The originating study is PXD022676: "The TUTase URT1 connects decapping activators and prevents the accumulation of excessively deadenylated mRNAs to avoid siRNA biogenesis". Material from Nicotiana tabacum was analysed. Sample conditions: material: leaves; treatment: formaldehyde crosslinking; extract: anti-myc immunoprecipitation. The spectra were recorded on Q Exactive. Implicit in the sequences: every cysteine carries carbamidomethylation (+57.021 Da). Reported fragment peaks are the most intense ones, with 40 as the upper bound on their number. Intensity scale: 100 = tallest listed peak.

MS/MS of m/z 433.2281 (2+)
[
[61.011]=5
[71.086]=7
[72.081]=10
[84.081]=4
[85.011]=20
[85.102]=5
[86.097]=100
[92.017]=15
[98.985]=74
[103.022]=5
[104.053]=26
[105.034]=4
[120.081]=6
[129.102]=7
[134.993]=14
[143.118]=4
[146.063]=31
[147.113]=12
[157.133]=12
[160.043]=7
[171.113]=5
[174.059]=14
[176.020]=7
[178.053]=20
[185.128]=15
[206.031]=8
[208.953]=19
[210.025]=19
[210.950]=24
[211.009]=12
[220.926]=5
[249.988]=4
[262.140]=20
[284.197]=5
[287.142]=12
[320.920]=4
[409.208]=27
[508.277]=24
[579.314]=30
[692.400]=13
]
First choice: (+42.01)-MLAVFDK
Estimated confidence: 0.99
Elemental formula: C40H64N8O11S
Calculated monoisotopic mass: 864.4415 Da
Intensity explained: 58%
Precursor neutral mass: 864.442 Da
Residues whose order the peaks leave open: none
Identified fragments: 72.08 (immonium V), 84.08 (immonium K-NH3), 86.10 (immonium L/I), 104.05 (immonium M), 120.08 (immonium F), 129.10 (y1-H2O), 143.12 (AV-CO internal), 146.06 (a1), 147.11 (y1), 157.13 (LA-CO internal), 171.11 (AV internal), 174.06 (b1), 185.13 (LA internal), 262.14 (y2), 284.20 (LAV internal), 287.14 (b2), 409.21 (y3), 508.28 (y4), 579.31 (y5), 692.40 (y6)